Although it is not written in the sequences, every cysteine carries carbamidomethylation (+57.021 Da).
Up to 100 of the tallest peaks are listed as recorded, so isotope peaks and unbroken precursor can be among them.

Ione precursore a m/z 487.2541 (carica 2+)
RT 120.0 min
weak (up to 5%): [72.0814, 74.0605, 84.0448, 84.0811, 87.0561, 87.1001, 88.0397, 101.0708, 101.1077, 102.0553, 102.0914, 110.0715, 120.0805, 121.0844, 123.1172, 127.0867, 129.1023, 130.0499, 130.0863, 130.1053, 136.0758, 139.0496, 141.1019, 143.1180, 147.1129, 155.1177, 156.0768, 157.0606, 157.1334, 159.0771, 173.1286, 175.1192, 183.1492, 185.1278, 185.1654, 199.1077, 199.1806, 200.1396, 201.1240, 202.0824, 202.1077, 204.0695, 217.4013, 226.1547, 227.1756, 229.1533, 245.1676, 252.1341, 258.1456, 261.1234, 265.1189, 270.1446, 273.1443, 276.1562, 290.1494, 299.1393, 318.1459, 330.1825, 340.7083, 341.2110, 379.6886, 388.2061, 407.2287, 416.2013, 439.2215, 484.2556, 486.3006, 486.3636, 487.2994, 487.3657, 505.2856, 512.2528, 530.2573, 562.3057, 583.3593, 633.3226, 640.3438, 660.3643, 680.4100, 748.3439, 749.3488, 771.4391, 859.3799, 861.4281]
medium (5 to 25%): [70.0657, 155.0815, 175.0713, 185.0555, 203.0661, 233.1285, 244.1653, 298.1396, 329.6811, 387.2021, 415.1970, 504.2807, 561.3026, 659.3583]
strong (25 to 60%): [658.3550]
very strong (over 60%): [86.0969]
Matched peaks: y1 +K 147.1129, y2 +P 244.1653, y3 +Y 407.2287, y4 +P 504.2807, y5 +G 561.3026, y6 +P 658.3550, y6^2 329.6811, y7 +L 771.4391, b2 +DS 203.0661, y1-H2O 129.1023, y1-NH3 130.0863, y2-H2O 226.1547, b2-H2O 185.0555, b3-H2O 298.1396, a1 88.0397, a2 175.0713, int(PG-CO) 127.0867, int(PG) 155.0815, int(SL-CO) 173.1286, int(SL) 201.1240, int(PY-CO) 233.1285, int(PGP) 252.1341, int(PY) 261.1234, int(GPY) 318.1459, int(PGPY) 415.1970, int(PGPYP) 512.2528, immonium P 70.0657, immonium K-NH3 84.0811, immonium L/I 86.0969, immonium K 101.1077, immonium Y 136.0758, immonium L/I iso1 87.1001, y1-H2O iso1 130.1053, b2 iso1 204.0695, y2 iso1 245.1676, y6^2 iso1 330.1825, int(PGPY) iso1 416.2013, y4 iso1 505.2856, y5 iso1 562.3057, y6 iso1 659.3583, y6 iso2 660.3643
Leading candidate: DSLPGPYPK - very high, 99%
Modifications: none | Theoretical neutral mass: 972.4916 Da | Protein: NADH dehydrogenase [ubiquinone] 1 beta subcomplex subunit 8, mitochondrial (ndufb8, Q6P5L5) | Position in protein: 37-45 | Species: Danio rerio | Observed mass: 972.494 Da

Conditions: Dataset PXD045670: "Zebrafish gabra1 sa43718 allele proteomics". Biological source: Danio rerio. Sample details: material: whole brain homogenate. The peptides result from digestion with trypsin. Measurements were performed with Q Exactive as the instrument.